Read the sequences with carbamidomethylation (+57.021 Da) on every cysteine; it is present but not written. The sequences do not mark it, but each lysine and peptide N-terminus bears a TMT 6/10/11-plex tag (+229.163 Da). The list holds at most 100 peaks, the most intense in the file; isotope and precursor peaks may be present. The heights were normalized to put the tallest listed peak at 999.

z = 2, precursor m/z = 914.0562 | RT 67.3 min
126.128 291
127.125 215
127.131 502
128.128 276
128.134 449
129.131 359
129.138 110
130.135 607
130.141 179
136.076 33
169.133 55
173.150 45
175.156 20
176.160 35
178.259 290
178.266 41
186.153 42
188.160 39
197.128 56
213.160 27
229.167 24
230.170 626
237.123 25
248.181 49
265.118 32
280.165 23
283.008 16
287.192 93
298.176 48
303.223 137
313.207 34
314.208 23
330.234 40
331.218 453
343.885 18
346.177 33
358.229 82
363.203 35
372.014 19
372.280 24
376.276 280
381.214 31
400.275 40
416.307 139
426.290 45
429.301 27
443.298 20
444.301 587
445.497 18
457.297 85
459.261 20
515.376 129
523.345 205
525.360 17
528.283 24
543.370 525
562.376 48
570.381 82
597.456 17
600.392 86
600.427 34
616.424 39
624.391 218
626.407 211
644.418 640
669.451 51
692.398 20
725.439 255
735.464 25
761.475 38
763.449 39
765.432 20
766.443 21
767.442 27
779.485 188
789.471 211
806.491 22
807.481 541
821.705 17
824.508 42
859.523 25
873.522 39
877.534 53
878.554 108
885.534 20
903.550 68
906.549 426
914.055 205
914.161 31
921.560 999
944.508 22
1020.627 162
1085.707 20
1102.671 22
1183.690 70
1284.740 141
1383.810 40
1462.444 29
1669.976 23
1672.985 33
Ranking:
- TLVTYVPVTTFK, probability 0.99
Formula: C82[13C]8H145N15[15N]2O22; Monoisotopic mass: 1826.0959 Da; Precursor mass error: +1.1 ppm; Explained intensity: 84%; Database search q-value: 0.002; Neutral mass: 1826.098 Da; Peptide ends: one end was not made by the enzyme
Explained peaks: y1 376.276, y2 523.345, y3 624.391, y4 725.439, y5 824.508, y6 921.560, y7 1020.627, y8 1183.690, y9 1284.740, y10 1383.810, b1 331.218, b2 444.301, b3 543.370, b4 644.418, b5 807.481, b6 906.549, b8 1102.671, y5-H2O 806.491, y6-H2O 903.550, b2-H2O 426.290, b3-H2O 525.360, b4-H2O 626.407, b5-H2O 789.471, a1 303.223, a2 416.307, a3 515.376, a4 616.424, a5 779.485, a6 878.554, prec^2 914.055, VP-CO internal 169.133, VP internal 197.128, LV internal 213.160, TY-CO internal 237.123, TY internal 265.118, PVT-H2O internal 280.165, PVT internal 298.176, LVT internal 314.208, YVPV internal 459.261, Y immonium 136.076, tag ion 230.170, tag reporter 126.128, tag reporter 127.125, tag reporter 127.131, tag reporter 128.128, tag reporter 128.134, tag reporter 129.131, tag reporter 129.138, tag reporter 130.135, tag reporter 130.141

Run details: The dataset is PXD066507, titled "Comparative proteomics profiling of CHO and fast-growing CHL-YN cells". The specimen is from Cricetulus griseus. Recorded for this sample: tmt channels: CHO-K1-IgG cells, CHL-YN-IgG cells, lung tissue (triplicates); fraction: 23. Proteins were proteolysed with trypsin. The spectra come from Orbitrap Fusion Lumos, and fragmentation was by HCD.